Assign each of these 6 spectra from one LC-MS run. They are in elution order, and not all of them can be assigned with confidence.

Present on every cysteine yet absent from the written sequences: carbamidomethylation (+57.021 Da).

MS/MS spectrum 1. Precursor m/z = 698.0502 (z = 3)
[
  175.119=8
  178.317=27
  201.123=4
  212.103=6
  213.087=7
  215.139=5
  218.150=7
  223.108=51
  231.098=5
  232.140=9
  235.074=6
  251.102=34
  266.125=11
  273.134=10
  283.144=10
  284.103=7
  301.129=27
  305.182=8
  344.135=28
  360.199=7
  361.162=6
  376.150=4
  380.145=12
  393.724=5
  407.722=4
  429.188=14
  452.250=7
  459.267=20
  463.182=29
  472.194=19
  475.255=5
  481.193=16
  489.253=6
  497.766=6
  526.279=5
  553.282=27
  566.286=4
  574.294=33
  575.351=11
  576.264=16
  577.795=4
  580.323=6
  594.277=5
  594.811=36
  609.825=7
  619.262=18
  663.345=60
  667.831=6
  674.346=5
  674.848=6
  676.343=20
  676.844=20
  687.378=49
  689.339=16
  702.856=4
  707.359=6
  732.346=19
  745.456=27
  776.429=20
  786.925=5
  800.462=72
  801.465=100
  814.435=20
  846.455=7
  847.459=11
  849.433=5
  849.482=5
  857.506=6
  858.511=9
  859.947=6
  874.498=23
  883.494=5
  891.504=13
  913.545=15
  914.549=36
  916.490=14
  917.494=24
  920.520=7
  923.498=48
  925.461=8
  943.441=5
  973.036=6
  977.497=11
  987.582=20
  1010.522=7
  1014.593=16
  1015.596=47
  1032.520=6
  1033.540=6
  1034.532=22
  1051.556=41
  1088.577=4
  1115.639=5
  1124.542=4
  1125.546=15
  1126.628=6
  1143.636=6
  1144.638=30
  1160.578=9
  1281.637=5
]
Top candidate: FYLRPHYQLEGLTVSLR
Confidence: probable
Competing matches: none
What each peak is: 745.456 -> y7 | 553.282 -> b8 2+ | 874.498 -> y8 | 987.582 -> y9 | 814.435 -> b6 | 891.504 -> y15 2+ | 575.351 -> y5 | 977.497 -> b7 | 283.144 -> a2 | 175.119 -> y1 | 609.825 -> b9 2+ | 580.323 -> b4 | 489.253 -> b7 2+ | 674.848 -> b10 2+ iso1 | 973.036 -> y16 2+ | 674.346 -> b10 2+ | 1115.639 -> y10 | 407.722 -> b6 2+ | 702.856 -> b11 2+
Probable co-eluting peptide: SYETILLDVQGR, 2+, precursor 697.37. Ions: 232.140 -> y2 | 251.102 -> b2 | 360.199 -> y3 | 380.145 -> b3 | 459.267 -> y4 | 481.193 -> b4 | 574.294 -> y5 | 594.277 -> b5 | 687.378 -> y6 | 707.359 -> b6 | 800.462 -> y7 | 913.545 -> y8 | 1014.593 -> y9 | 1143.636 -> y10

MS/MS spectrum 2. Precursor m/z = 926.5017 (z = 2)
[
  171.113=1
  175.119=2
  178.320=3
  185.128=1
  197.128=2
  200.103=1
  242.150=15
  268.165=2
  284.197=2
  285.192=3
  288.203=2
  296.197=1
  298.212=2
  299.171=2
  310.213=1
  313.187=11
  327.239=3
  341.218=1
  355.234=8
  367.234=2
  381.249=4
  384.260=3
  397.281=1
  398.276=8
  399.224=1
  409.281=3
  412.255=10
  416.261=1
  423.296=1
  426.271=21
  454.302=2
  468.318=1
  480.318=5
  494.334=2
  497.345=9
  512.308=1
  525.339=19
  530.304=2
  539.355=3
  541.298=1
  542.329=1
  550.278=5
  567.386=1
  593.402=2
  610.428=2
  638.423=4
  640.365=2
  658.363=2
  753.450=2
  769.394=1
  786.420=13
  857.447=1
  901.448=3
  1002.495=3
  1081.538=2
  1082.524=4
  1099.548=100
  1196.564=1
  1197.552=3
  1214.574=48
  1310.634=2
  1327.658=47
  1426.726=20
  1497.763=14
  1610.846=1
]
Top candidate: GALLAVLDPTDQQNQLR
Confidence: secure
Competing matches: none
What each peak is: 1099.548 -> y9 | 1214.574 -> y10 | 1327.658 -> y11 | 426.271 -> b5 | 1426.726 -> y12 | 525.339 -> b6 | 242.150 -> b3 | 1497.763 -> y13 | 786.420 -> y6 | 497.345 -> a6 | 398.276 -> a5 | 355.234 -> b4 | 550.278 -> y9 2+ | 638.423 -> b7 | 1082.524 -> y9-NH3 | 327.239 -> a4 | 901.448 -> y7 | 1002.495 -> y8 | 1197.552 -> y10-NH3 | 530.304 -> y4 | 658.363 -> y5 | 284.197 -> internal-LAV | 298.212 -> internal-ALL | 175.119 -> y1 | 1081.538 -> y9-H2O | 610.428 -> a7 | 288.203 -> y2 | 1310.634 -> y11-NH3 | 753.450 -> b8 | 1610.846 -> y14 | 416.261 -> y3 | 397.281 -> internal-LLAV | 171.113 -> internal-AV | 1196.564 -> y10-H2O | 185.128 -> internal-AL | 769.394 -> y6-NH3 | 399.224 -> internal-AVLD

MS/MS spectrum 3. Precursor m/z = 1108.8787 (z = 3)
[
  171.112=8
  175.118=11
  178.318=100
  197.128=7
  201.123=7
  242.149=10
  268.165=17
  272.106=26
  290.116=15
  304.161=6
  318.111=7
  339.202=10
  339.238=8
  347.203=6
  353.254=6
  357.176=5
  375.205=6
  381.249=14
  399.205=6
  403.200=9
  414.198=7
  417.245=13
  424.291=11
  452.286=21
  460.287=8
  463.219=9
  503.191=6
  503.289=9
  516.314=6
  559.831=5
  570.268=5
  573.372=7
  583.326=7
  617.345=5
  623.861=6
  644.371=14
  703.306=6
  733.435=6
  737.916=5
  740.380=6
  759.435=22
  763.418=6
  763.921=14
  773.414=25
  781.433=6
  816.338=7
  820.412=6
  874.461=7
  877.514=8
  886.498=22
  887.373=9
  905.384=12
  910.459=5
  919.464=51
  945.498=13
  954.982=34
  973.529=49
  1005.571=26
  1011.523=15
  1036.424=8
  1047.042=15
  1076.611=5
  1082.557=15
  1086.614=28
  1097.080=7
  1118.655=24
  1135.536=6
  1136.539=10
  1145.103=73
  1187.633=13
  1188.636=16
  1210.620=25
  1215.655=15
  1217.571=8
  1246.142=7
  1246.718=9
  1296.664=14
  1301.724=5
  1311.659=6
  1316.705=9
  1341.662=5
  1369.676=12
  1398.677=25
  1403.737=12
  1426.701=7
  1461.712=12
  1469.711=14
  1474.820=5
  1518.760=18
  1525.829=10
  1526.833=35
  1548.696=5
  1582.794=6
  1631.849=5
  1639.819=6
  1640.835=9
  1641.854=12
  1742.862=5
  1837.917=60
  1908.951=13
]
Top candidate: ASMIGQDMAMPVALAPTGLAGMQHADGEILTAR
Confidence: secure
Competing matches: none
What each peak is: 1145.103 -> y23 2+ | 1837.917 -> y18 | 919.464 -> y18 2+ | 954.982 -> y19 2+ | 272.106 -> b3-H2O | 1210.620 -> y11 | 1398.677 -> y13 | 759.435 -> y7 | 452.286 -> internal-PVALA | 268.165 -> internal-PVA | 1011.523 -> y20 2+ | 290.116 -> b3 | 1047.042 -> y21 2+ | 1082.557 -> y10 | 381.249 -> internal-PVAL | 1469.711 -> y14 | 945.498 -> y9 | 1908.951 -> y19 | 1461.712 -> y29 2+ | 905.384 -> b9 | 175.118 -> y1 | 242.149 -> internal-GLA | 403.200 -> b4 | 887.373 -> b9-H2O | 1640.835 -> y16 iso1 | 460.287 -> y4 | 171.112 -> internal-IG | 1036.424 -> b10 | 1217.571 -> b25-NH3 2+ | 414.198 -> internal-IGQD | 318.111 -> internal-DMA | 197.128 -> internal-PV | 573.372 -> y5 | 874.461 -> y8 | 816.338 -> b8-H2O | 1246.142 -> y25 2+ | 703.306 -> b7 | 1639.819 -> y16 | 820.412 -> y16 2+ | 1311.659 -> y26 2+ | 347.203 -> y3 | 1582.794 -> y15 | 399.205 -> internal-AMPV | 375.205 -> a4 | 1341.662 -> y12 | 570.268 -> b6-H2O | 910.459 -> y18-H2O 2+

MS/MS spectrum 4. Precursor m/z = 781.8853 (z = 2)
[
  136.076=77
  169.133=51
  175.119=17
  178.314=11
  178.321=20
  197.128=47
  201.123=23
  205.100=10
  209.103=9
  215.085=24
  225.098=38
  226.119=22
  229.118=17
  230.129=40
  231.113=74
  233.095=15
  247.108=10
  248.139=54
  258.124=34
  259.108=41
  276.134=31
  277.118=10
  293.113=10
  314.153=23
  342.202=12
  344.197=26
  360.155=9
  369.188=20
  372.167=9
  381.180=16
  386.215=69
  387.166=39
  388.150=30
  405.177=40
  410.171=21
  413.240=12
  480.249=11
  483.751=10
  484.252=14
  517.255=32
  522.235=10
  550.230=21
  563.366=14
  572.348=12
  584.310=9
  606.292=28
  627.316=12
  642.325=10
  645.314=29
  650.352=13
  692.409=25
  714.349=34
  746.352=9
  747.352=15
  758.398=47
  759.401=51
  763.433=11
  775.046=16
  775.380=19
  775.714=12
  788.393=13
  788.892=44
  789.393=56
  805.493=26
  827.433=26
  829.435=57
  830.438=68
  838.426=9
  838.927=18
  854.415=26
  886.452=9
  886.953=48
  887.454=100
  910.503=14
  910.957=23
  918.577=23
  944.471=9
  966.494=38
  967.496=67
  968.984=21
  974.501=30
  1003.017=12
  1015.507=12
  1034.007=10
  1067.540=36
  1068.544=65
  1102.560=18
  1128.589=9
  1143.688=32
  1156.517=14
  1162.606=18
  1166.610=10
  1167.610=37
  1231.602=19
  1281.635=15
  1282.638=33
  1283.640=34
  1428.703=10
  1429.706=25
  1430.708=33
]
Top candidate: MTVEQFISFVM(+15.99)SK
Confidence: uncertain
Competing matches: MTVEQFLSFVM(+15.99)SK - uncertain
The I/L forms fit the peaks equally well.
What each peak is under the best match: 1167.610 -> y10-CH4SO | 714.349 -> y6 | 974.501 -> y8 | 827.433 -> y7 | 215.085 -> b2-H2O | 314.153 -> b3-H2O | 1231.602 -> y10 | 1102.560 -> y9 | 381.180 -> y3 | 233.095 -> b2 | 910.503 -> y8-CH4SO | 650.352 -> y6-CH4SO | 627.316 -> y5 | 763.433 -> y7-CH4SO | 480.249 -> y4 | 205.100 -> a2
Probable co-eluting peptide: QFEYPVFFDVTHALQMPGGR, 3+, precursor 780.38. Ions: 175.119 -> y1 | 276.134 -> b2 | 386.215 -> y4 | 405.177 -> b3 | 517.255 -> y5 | 645.314 -> y6 | 758.398 -> y7 | 829.435 -> y8 | 966.494 -> y9 | 1067.540 -> y10 | 1166.610 -> y11 | 1281.635 -> y12 | 1428.703 -> y13

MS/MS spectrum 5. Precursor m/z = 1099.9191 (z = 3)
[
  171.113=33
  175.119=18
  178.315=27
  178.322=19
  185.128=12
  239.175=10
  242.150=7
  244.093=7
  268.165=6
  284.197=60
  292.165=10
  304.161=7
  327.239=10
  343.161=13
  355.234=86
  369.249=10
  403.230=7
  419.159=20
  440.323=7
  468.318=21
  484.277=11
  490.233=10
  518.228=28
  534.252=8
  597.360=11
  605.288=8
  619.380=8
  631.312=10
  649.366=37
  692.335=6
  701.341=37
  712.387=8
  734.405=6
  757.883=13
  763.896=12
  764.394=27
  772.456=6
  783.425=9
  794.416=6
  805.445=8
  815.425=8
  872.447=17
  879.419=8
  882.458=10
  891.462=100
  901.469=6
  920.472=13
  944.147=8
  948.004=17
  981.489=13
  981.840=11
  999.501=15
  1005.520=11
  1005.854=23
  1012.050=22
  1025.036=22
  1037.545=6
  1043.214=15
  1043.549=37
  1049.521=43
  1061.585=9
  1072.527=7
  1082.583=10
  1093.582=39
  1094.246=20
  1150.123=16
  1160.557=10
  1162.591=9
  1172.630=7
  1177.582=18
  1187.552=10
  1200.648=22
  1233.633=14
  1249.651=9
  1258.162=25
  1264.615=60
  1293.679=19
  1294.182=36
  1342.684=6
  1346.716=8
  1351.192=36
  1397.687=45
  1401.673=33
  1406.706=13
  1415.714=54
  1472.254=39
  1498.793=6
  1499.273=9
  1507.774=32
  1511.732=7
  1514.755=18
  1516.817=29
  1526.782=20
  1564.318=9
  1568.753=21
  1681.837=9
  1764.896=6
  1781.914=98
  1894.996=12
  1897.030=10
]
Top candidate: AVIALEDADTIYKIPGILHSQGLDDFVVER
Confidence: secure
Competing matches: none
What each peak is: 891.462 -> y16 2+ | 1781.914 -> y16 | 355.234 -> b4 | 284.197 -> b3 | 1264.615 -> y11 | 1415.714 -> y25 2+ | 1049.521 -> y9 | 1472.254 -> y26 2+ | 1093.582 -> y19 2+ | 701.341 -> y12 2+ | 1043.549 -> y28 3+ iso1 | 649.366 -> y5 | 1351.192 -> y24 2+ | 1294.182 -> y23 2+ iso1 | 171.113 -> b2 | 1401.673 -> y12 | 1507.774 -> y27 2+ | 1516.817 -> b14 | 764.394 -> y6 | 1258.162 -> y22 2+ | 1005.854 -> y27 3+ iso1 | 1200.648 -> y21 2+ | 1012.050 -> y18 2+ | 468.318 -> b5 | 1094.246 -> prec-NH3 3+ | 1293.679 -> y23 2+ | 1177.582 -> y10 | 1514.755 -> y13 | 175.119 -> y1 | 948.004 -> y17 2+ | 1150.123 -> y20 2+ | 1043.214 -> y28 3+ | 999.501 -> b10 | 757.883 -> y13 2+ | 1406.706 -> y25-H2O 2+ | 981.489 -> b10-H2O | 1894.996 -> y17 | 185.128 -> internal-IA | 1005.520 -> y27 3+ | 597.360 -> b6 | 1160.557 -> y10-NH3 | 292.165 -> internal-YK | 327.239 -> a4 | 882.458 -> y16-H2O 2+ | 783.425 -> b8 | 1499.273 -> y27-NH3 2+ | 1564.318 -> y28 2+ | 1249.651 -> y22-NH3 2+ | 712.387 -> b7 | 879.419 -> y7 | 440.323 -> a5 | 403.230 -> y3 | 304.161 -> y2 | 1342.684 -> y24-NH3 2+ | 268.165 -> internal-IPG | 692.335 -> y12-H2O 2+ | 1764.896 -> y16-NH3

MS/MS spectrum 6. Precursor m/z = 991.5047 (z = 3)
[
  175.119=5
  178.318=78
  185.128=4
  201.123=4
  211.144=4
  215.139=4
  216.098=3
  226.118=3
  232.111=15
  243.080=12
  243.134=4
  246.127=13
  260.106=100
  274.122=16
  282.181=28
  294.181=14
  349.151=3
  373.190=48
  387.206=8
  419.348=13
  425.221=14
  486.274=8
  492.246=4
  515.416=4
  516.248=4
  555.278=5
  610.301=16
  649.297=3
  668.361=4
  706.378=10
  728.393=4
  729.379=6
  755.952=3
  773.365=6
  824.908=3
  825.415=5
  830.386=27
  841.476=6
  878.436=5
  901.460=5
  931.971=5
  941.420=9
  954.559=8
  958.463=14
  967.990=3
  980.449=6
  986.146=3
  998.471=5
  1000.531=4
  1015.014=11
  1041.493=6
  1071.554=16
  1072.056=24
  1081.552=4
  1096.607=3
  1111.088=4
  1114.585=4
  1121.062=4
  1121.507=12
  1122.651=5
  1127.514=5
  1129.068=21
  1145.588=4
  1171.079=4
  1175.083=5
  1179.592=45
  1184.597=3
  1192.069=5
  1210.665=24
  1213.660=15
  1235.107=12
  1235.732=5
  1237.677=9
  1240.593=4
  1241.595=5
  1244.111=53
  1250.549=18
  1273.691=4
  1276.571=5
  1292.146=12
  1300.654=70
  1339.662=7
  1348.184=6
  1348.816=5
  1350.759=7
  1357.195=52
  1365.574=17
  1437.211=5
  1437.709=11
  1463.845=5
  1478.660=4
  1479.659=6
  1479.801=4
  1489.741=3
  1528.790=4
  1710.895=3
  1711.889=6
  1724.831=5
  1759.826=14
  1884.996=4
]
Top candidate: VCILETDILRPALIDEYQGYGQMFK
Confidence: secure
Competing matches: none
What each peak is: 260.106 -> b2 | 1300.654 -> y22 2+ | 1244.111 -> y21 2+ | 1357.195 -> y23 2+ | 373.190 -> b3 | 1179.592 -> y20 2+ | 282.181 -> internal-PAL | 830.386 -> y7 | 1072.056 -> b18 2+ | 1129.068 -> y19 2+ | 1250.549 -> y10 | 1365.574 -> y11 | 1071.554 -> y18 2+ | 610.301 -> y5 | 274.122 -> internal-CI | 232.111 -> a2 | 1213.660 -> b10 | 294.181 -> y2 | 425.221 -> y3 | 1759.826 -> y15 | 246.127 -> internal-CI-CO | 1235.107 -> y21-H2O 2+ | 1292.146 -> y22-NH3 2+ | 1121.507 -> y9 | 1437.709 -> y24 2+ iso1 | 1015.014 -> y17 2+ | 941.420 -> y8-NH3 | 486.274 -> b4 | 387.206 -> internal-CIL | 773.365 -> y6 | 1479.659 -> y12 iso1 | 1348.184 -> y23-H2O 2+ | 1437.211 -> y24 2+ | 1171.079 -> y20-NH3 2+ | 1478.660 -> y12 | 516.248 -> internal-CILE | 243.134 -> internal-LE | 215.139 -> internal-LE-CO | 185.128 -> internal-AL | 349.151 -> internal-YQG

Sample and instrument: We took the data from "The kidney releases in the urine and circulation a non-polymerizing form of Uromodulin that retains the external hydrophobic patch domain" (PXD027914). Conditions of this sample: organism: Homo sapiens; method: Orbitrap Fusion Lumos, trypsin digest, EThcD. The peptides result from digestion with trypsin. Dissociation method: HCD.